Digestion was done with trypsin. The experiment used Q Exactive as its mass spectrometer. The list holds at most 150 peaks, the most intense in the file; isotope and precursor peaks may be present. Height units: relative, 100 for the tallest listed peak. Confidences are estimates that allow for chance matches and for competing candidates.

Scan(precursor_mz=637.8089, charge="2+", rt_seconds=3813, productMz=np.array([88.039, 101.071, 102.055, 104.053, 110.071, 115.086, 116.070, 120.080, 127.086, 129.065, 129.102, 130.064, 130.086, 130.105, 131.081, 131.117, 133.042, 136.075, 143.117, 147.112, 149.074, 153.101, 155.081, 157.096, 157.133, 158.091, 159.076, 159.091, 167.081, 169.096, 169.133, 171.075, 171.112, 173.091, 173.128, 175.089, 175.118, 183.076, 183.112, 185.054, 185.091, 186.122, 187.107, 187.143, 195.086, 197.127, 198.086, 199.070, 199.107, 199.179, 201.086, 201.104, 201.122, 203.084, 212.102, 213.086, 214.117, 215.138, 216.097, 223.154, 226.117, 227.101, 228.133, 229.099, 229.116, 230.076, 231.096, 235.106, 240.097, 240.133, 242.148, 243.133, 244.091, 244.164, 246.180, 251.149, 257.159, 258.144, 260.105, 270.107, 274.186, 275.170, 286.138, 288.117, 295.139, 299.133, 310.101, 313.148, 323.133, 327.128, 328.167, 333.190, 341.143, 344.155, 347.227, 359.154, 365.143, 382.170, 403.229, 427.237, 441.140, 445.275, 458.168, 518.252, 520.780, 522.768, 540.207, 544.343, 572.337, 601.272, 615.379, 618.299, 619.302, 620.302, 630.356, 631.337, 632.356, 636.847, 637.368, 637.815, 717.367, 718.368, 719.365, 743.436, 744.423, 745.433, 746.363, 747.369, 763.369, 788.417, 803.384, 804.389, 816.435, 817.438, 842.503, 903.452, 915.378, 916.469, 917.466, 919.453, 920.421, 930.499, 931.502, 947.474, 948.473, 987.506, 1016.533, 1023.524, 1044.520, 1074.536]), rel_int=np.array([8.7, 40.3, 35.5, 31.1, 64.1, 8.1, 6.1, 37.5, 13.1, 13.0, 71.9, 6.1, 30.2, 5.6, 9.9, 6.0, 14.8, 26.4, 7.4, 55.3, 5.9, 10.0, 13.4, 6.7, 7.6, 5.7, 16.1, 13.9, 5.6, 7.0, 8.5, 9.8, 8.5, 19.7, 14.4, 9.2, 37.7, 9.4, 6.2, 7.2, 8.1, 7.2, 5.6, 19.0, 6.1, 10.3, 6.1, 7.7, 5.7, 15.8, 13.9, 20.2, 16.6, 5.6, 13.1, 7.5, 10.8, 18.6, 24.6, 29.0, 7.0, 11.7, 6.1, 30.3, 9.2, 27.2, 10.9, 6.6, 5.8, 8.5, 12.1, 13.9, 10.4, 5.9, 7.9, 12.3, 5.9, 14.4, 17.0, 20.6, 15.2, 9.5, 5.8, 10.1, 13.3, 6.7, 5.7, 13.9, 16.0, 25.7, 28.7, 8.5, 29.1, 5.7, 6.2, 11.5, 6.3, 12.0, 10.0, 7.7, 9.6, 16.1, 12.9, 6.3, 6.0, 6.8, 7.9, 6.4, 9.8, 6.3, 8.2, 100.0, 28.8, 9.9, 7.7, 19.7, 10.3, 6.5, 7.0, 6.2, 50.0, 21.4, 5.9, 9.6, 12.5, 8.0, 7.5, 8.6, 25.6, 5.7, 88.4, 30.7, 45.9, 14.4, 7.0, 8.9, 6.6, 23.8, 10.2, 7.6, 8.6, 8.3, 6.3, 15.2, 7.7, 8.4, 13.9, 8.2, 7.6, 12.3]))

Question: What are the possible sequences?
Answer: EASAIGDIDEVR (0.90)

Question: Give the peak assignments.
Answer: 88.039 [immonium D] | 102.055 [a1] | 158.091 [y1-NH3] | 173.091 [a2] | 175.118 [y1] | 183.076 [b2-H2O] | 201.086 [b2] | 242.148 [AIG internal] | 257.159 [y2-NH3] | 270.107 [b3-H2O] | 274.186 [y2] | 286.138 [IGD internal] | 288.117 [b3] | 341.143 [b4-H2O] | 359.154 [b4] | 403.229 [y3] | 518.252 [y4] | 631.337 [y5] | 637.815 [parent^2+] | 746.363 [y6] | 803.384 [y7] | 804.389 [y7 iso1] | 916.469 [y8] | 917.466 [y8 iso1] | 987.506 [y9] | 1074.536 [y10]